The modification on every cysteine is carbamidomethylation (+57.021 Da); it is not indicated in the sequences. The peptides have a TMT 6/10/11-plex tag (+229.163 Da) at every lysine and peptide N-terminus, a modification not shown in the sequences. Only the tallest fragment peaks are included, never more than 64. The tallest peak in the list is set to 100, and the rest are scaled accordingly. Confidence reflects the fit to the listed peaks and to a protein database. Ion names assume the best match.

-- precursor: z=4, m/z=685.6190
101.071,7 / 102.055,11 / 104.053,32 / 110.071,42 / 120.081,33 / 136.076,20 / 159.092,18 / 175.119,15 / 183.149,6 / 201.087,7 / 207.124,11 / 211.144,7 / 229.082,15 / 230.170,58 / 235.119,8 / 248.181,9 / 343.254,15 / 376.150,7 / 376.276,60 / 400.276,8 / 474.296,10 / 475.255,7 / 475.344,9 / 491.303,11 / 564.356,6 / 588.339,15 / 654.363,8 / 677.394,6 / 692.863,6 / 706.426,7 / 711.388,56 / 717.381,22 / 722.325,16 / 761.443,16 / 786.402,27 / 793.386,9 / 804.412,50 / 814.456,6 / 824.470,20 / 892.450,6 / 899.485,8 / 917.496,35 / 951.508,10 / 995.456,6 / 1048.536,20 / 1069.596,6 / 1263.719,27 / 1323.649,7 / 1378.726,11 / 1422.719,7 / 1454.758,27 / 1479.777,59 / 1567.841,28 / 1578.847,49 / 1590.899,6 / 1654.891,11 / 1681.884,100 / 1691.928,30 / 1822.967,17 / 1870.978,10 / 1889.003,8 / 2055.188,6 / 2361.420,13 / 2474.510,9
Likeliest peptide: no confident match
Measured neutral mass: 2738.447 Da

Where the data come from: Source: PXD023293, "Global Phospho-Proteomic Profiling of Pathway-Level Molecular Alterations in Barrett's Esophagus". Organism(s): Homo sapiens. The sample: material: esophageal biopsy; multiplexed: Barrett's esophagus, paired adjacent normal and non-Barrett's control biopsies. Cleaved with trypsin. Spectra were acquired on Q Exactive HF-X. Where isotope peaks gave a fragment's charge, it was converted to its singly charged m/z.